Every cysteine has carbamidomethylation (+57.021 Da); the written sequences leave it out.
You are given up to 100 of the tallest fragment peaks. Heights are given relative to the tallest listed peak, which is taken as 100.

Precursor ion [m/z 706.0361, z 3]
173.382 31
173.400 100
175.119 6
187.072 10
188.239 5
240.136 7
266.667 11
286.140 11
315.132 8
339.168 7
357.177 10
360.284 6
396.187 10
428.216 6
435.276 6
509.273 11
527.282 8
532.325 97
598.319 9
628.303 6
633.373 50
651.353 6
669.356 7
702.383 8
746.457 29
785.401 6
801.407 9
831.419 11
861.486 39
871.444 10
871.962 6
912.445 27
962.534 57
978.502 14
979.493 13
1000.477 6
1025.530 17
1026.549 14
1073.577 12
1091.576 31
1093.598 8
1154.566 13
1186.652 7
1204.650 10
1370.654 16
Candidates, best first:
- Q[Deamidated]GVAGLAADQLETDLTPLFR: confident
Modified residues: deamidation on Q1; Chemical formula: C93H150N24O32; Precursor error: +0.8 ppm; Intensity explained: 68%; Species: Ferrimicrobium acidiphilum
Ion assignments: 175.119 y1, 187.072 b2, 266.667 y4 2+, 286.140 b3, 315.132 ADQ internal, 339.168 b4-H2O, 357.177 b4, 396.187 b5-H2O, 428.216 ADQL internal, 435.276 y3, 509.273 b6-H2O, 527.282 b6, 532.325 y4, 598.319 b7, 633.373 y5, 651.353 b8-H2O, 669.356 b8, 746.457 y6, 861.486 y7, 871.962 y16-NH3 2+, 912.445 b10, 962.534 y8, 1025.530 b11, 1073.577 y9-H2O, 1091.576 y9, 1154.566 b12, 1186.652 y10-H2O, 1204.650 y10, 1370.654 b14

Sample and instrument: Source organism: Ferrimicrobium acidiphilum DSM 19497. Sample details: run type: fraction series; strain: DSM 19497; material: cells; fraction: basic reverse phase fraction 11. Enzyme: trypsin. Instrument: Orbitrap Fusion (fragmentation by HCD).